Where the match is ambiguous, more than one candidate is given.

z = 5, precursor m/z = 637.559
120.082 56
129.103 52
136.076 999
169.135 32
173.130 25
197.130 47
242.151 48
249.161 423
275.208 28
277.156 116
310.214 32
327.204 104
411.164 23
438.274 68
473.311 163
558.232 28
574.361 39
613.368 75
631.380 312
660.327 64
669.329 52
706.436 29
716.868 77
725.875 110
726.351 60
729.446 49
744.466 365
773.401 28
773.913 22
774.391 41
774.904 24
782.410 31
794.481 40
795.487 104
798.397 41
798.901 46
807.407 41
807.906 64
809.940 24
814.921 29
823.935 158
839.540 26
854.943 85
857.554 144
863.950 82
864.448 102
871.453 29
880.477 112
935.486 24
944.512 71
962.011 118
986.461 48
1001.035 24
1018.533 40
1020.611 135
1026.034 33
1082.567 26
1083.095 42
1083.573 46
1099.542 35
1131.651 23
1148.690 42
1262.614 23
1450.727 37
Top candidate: YLASDHFTLVDLHTIPVIQYLLGTPTKK 90%
Modified residues: none
Molecular formula: C150H235N35O41
Calculated monoisotopic mass: 3182.7380 Da
Backbone bonds with an ion: 13 of 27
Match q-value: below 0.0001
Protein: Glutathione S-transferase F6 (GSTF6, P42760)
Residues whose order the peaks leave open: Y1-L2, A3-D11, L12-T14, P16-V17, P25-T26
Interpreted peaks: {"275.208": "y2+", "473.311": "y4+", "574.361": "y5+", "631.380": "y6+", "744.466": "y7+", "857.554": "y8+", "1020.611": "y9+", "1148.690": "y10+", "729.446": "y13++", "277.156": "b2+", "1262.614": "b11+", "807.407": "b14++", "863.950": "b15++", "962.011": "b17++", "129.103": "y1-H2O+", "613.368": "y6-H2O+", "839.540": "y8-H2O+", "1131.651": "y10-NH3+", "798.397": "b14-H2O++", "854.943": "b15-H2O++", "249.161": "a2+", "169.135": "PV-CO internal", "197.130": "PV internal", "242.151": "IQ internal", "310.214": "IPV internal", "327.204": "PTK internal", "411.164": "ASDH internal", "438.274": "PVIQ internal", "120.082": "imm. F", "136.076": "imm. Y", "798.901": "b14-H2O++ 13C", "807.906": "b14++ 13C", "864.448": "b15++ 13C"}

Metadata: Sample species: Arabidopsis thaliana. Recorded for this sample: strain: Col-0; genotype: wild type; material: seedlings (cotyledons); treatment: none (no lincomycin); time: 6 days after sowing; extract: soluble protein fraction. Proteolytic enzyme: trypsin. What were the spectra measured on? Q Exactive.